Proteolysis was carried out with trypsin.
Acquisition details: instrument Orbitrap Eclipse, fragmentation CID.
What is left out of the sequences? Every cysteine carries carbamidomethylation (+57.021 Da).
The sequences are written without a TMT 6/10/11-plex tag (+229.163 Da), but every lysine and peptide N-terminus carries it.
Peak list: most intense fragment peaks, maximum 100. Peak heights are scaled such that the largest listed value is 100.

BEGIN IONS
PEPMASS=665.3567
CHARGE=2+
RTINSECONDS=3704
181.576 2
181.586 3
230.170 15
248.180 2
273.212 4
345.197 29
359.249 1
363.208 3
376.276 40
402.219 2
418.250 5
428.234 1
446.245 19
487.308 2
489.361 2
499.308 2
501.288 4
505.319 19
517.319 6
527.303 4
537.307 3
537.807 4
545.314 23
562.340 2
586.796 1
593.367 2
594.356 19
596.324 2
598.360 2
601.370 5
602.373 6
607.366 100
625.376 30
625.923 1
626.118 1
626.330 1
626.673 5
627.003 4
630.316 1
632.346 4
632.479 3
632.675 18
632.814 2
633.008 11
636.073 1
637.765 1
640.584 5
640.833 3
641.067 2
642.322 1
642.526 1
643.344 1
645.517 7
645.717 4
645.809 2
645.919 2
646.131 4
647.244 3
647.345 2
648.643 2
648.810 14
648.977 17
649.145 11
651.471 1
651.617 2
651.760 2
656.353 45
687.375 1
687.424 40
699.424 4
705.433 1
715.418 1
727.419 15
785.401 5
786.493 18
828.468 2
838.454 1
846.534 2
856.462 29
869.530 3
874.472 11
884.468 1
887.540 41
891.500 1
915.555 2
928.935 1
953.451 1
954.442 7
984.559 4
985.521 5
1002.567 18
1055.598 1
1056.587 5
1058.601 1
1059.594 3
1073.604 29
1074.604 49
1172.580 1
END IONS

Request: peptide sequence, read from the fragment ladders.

A precursor at m/z 665.3567 with charge 2+ means a neutral mass of 1328.699 Da.

The y series goes from the C-terminus, and its starting value is water plus a proton (19.018):
y1 376.276: +357.258 = K(+229.16)
y2 505.319: +129.043 = E
y 785.401: +280.082 = unidentified residues
y 884.468: +99.067 = V
y 985.521: +101.053 = T
From the last y ion to the intact peptide (MH+): 344.19 = D with the terminal +229.16

In the b series, reading runs from the N-terminus and begins at a proton (1.007):
b1 345.197: +344.190 = D with the terminal +229.16
b2 446.245: +101.048 = T
b3 545.314: +99.069 = V
b 954.442: +409.128 = unidentified residues
Subtracting water and the last b ion from MH+: 357.25 = K(+229.16)

So far the sequence reads DTV<gap 280.082>EK, with masses in place of the unread parts.

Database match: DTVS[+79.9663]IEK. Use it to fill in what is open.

The gap of 280.082 is S[+79.9663]I, calculated 280.082.
Whole peptide: calculated 1328.699 Da, measured 1328.699.

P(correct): 0.99
Peak assignments: 376.28 [y1], 505.32 [y2], 785.40 [y4], 884.47 [y5], 985.52 [y6], 345.20 [b1], 446.25 [b2], 545.31 [b3], 954.44 [b6], 359.25 [y1-17], 487.31 [y2-18], 601.37 [y3-17], 687.42 [y4-98], 786.49 [y5-98], 887.54 [y6-98], 428.23 [b2-18], 527.30 [b3-18], 727.42 [b5-98], 856.46 [b6-98], 418.25 [a2], 517.32 [a3], 656.35 [prec-18^2], 230.17 [cleaved tag]